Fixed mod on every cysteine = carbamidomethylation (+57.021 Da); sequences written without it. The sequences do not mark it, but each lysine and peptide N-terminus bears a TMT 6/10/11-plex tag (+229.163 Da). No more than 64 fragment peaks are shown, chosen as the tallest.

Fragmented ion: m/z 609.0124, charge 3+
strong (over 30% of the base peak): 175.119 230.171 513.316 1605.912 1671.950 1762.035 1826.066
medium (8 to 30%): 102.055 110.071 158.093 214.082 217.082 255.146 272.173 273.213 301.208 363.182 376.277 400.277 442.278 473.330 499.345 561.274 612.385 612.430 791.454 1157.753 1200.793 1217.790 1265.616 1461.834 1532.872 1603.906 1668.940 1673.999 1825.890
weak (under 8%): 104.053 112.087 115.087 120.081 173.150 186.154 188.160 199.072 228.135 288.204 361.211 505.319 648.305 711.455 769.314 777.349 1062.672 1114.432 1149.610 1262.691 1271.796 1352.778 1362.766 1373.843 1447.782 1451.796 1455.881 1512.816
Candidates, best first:
1) AVVLMGKNTM[Oxidation]MR | low
2) AVVLMGKNTMM[Oxidation]R | low
3) AVVLM[Oxidation]GKNTMMR | very low
Protein: Large ribosomal subunit protein uL10 (RPLP0, P05388)
Residues: 51-62
Protein's organism: Homo sapiens
Observed mass: 1824.015 Da
Ions assigned under the best match: 230.171 whole tag; 175.119 y1+; 499.345 b3+; 301.208 b1+; 400.277 b2+; 612.430 b4+; 1157.753 b7+; 158.093 y1-NH3+; 273.213 a1+; 112.087 Imm-R-NH3; 1455.881 b10-CH4SO+; 1149.610 y8-CH4SO+; 104.053 Imm-M; 1271.796 b8+; 1262.691 y9-CH4SO+

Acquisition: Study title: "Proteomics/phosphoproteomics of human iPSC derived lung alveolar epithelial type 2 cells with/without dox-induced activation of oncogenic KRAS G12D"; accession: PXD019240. Sample organism: Homo sapiens. Conditions of this sample: strain: iPSC line with NKX2-1 GFP and SFTPC tdTomato reporters; material: iPSC-derived alveolar epithelial type 2 cells; genotype: doxycycline-inducible KRAS G12D in AAVS1; extract: whole proteome; tmt mix: doxycycline vs vehicle. The proteins underwent trypsin digestion. The instrument was Q Exactive HF-X. Fragment m/z values are singly charged equivalents where a charge could be assigned, and as recorded otherwise.